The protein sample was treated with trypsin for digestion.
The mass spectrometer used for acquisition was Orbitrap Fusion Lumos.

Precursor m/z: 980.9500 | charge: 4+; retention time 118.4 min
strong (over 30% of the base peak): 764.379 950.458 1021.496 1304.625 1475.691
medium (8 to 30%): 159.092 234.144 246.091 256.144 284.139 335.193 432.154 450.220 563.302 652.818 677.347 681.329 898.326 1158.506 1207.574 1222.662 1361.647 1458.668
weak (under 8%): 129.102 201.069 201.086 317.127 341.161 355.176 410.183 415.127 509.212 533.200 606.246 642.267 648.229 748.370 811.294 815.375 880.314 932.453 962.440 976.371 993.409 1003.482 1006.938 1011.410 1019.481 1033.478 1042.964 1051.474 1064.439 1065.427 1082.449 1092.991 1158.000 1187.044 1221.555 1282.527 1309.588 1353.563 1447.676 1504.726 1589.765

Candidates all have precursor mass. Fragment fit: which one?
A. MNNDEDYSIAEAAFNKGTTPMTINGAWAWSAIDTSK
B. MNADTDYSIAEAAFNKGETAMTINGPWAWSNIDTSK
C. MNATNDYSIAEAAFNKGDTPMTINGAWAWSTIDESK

MNADTDYSIAEAAFNKGETAMTINGPWAWSNIDTSK (B). Series b and y, matched ions: 5 for A, 25 for B and 3 for C.

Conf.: 0.99
Assigned peaks: 129.102 is y1-H2O, 201.086 is internal AE, 234.144 is y2, 246.091 is b2, 256.144 is internal PW-CO, 284.139 is internal PW, 317.127 is b3, 335.193 is y3, 341.161 is internal GPW, 355.176 is internal PWA, 415.127 is b4-NH3, 432.154 is b4, 450.220 is y4, 533.200 is b5, 563.302 is y5, 648.229 is b6, 652.818 is y11++, 677.347 is y6, 681.329 is y12++, 764.379 is y7, 811.294 is b7, 880.314 is b8-H2O, 898.326 is b8, 932.453 is y8-H2O, 950.458 is y8, 1003.482 is y9-H2O, 1006.938 is b19-NH3++, 1011.410 is b9, 1021.496 is y9, 1064.439 is b10-H2O, 1065.427 is b10-NH3, 1082.449 is b10, 1158.000 is b22-H2O++, 1158.506 is b22-H2O++ isotope, 1207.574 is y10, 1282.527 is b12, 1304.625 is y11, 1353.563 is b13, 1361.647 is y12, 1458.668 is y13-NH3, 1475.691 is y13